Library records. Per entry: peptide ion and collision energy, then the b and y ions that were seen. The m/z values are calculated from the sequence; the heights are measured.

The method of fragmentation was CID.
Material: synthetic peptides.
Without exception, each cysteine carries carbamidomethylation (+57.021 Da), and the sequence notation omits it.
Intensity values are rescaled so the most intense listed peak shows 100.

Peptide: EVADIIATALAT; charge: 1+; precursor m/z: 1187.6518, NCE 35
641.350 2 b6
712.388 7 b7
813.435 6 b8
884.472 37 b9
997.556 58 b10
1068.594 100 b11

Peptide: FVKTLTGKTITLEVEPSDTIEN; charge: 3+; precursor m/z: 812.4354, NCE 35
262.103 3 y2
375.239 1 b3
476.287 1 b4
488.795 1 b9²⁺
545.337 4 b10²⁺
589.371 2 b5
591.262 1 y5
595.861 4 b11²⁺
652.403 23 b12²⁺
690.419 7 b6
716.924 16 b13²⁺
747.440 6 b7
766.458 67 b14²⁺
775.347 30 y7
830.980 94 b15²⁺
844.933 2 y15²⁺
873.444 2 y16²⁺
875.535 2 b8
879.506 3 b16²⁺
904.389 17 y8
923.022 8 b17²⁺
923.968 3 y17²⁺
980.536 19 b18²⁺
1003.458 4 y9
1031.059 56 b19²⁺
1087.601 100 b20²⁺
1089.667 5 b10
1095.081 2 y20²⁺
1132.500 5 y10
1152.123 54 b21²⁺
1245.584 1 y11
1346.632 2 y12

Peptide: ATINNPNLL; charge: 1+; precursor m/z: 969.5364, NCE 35
456.282 48 y4
514.262 17 b5
570.325 14 y5
611.315 3 b6
684.367 15 y6
725.358 8 b7
797.452 9 y7
838.442 100 b8

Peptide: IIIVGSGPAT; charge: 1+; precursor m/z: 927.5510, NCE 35
288.155 7 y3
340.259 2 b3
345.177 8 y4
432.209 11 y5
489.230 53 y6
496.349 6 b5
583.381 24 b6
588.299 49 y7
640.403 49 b7
701.383 39 y8
737.456 4 b8
808.493 100 b9
814.467 2 y9

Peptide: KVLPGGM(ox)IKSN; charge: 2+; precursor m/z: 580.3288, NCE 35
220.093 5 y2
228.171 3 b2
341.255 40 b3
348.188 4 y3
410.205 10 y8²⁺
438.307 2 b4
461.272 2 y4
466.747 18 y9²⁺
470.786 2 b9²⁺
514.302 38 b10²⁺
516.281 1 y10²⁺
552.350 2 b6
665.329 2 y6
699.386 3 b7
722.350 4 y7
812.470 13 b8
819.403 100 y8
932.487 24 y9
940.565 12 b9
1027.597 1 b10
1031.555 11 y10

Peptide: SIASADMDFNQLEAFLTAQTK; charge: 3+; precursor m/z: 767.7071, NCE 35
248.160 2 y2
272.160 7 b3
331.198 4 y6²⁺
359.193 7 b4
430.230 13 b5
447.256 11 y4
545.257 11 b6
548.304 20 y5
561.314 2 y10²⁺
625.343 4 y11²⁺
661.388 13 y6
676.297 15 b7
682.364 7 y12²⁺
755.899 100 y13²⁺
791.324 13 b8
808.456 13 y7
813.412 9 y14²⁺
878.932 13 y15²⁺
879.493 30 y8
936.446 24 y16²⁺
938.392 7 b9
971.964 20 y17²⁺
1008.536 11 y9
1015.480 33 y18²⁺
1050.999 96 y19²⁺
1052.435 20 b10
1107.541 2 y20²⁺
1121.620 2 y10
1180.494 7 b11
1293.578 4 b12
1493.658 4 b14

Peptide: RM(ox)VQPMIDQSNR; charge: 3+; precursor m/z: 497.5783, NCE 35
175.119 3 y1
252.630 3 y4²⁺
266.139 10 b4²⁺
289.162 5 y2
304.144 2 b2
310.143 9 y5²⁺
314.665 41 b5²⁺
366.685 17 y6²⁺
376.194 20 y3
380.186 45 b6²⁺
403.212 5 b3
432.206 6 y7²⁺
436.728 100 b7²⁺
480.732 42 y8²⁺
504.252 9 y4
531.271 37 b4
544.761 1 y9²⁺
558.270 23 b9²⁺
601.786 25 b10²⁺
619.279 67 y5
628.324 27 b5
658.808 4 b11²⁺
667.813 6 y11²⁺
732.363 45 y6
759.364 27 b6
863.404 2 y7
872.448 6 b7
960.457 6 y8

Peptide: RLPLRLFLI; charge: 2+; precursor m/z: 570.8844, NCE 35
245.186 10 y2
270.192 14 b2
318.719 34 b5²⁺
367.245 26 b3
375.261 9 b6²⁺
436.292 4 y7²⁺
448.795 27 b7²⁺
480.329 12 b4
492.834 5 y8²⁺
505.338 35 y4
636.430 3 b5
661.440 4 y5
774.524 2 y6
871.576 100 y7
896.583 3 b7
984.660 48 y8